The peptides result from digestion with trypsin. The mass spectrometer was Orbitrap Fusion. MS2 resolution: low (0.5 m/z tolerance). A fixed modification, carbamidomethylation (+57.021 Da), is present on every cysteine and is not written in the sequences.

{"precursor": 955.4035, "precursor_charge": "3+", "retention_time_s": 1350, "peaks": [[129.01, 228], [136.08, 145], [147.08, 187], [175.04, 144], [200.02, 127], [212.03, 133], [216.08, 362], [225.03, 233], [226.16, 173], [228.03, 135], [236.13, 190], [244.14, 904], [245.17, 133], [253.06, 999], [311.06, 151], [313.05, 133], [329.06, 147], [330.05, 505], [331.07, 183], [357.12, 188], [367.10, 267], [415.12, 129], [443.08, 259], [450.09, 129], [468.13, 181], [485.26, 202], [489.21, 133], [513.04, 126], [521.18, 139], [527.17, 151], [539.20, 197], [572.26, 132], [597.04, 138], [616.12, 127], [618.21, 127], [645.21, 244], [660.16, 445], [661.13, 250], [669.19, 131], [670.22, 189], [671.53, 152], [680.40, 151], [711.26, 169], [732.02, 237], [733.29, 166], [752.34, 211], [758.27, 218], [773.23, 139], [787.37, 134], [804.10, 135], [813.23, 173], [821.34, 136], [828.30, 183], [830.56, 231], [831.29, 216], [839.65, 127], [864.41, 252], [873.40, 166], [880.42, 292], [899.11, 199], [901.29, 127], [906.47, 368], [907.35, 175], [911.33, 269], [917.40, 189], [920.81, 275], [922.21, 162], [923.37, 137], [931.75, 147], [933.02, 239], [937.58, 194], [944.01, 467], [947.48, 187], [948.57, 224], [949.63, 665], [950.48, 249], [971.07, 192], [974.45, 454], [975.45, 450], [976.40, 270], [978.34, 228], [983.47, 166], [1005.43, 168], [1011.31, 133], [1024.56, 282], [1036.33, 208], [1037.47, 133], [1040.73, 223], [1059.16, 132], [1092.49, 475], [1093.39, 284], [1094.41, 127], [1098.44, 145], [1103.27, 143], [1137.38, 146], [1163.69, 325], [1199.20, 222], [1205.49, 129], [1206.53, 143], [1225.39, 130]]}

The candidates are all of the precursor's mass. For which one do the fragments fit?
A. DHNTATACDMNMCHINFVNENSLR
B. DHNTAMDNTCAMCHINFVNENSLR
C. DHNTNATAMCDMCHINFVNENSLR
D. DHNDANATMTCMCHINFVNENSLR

DHNTAMDNTCAMCHINFVNENSLR, labeled B.

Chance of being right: 0.99
Fragment matches: 175.04 y1; 489.21 y4; 618.21 y5; 831.29 y7; 978.34 y8; 1092.49 y9; 1205.49 y10; 933.02 y15²⁺; 1040.73 y17²⁺; 1163.69 y19²⁺; 1199.20 y20²⁺; 253.06 b2; 367.10 b3; 468.13 b4; 539.20 b5; 670.22 b6; 830.56 b14²⁺; 944.01 b16²⁺; 974.45 y16-H2O²⁺; 521.18 b5-H2O; 225.03 a2; 450.09 b4-H2O or b8²⁺; 949.63 precursor-H2O³⁺; 1093.39 y9 iso1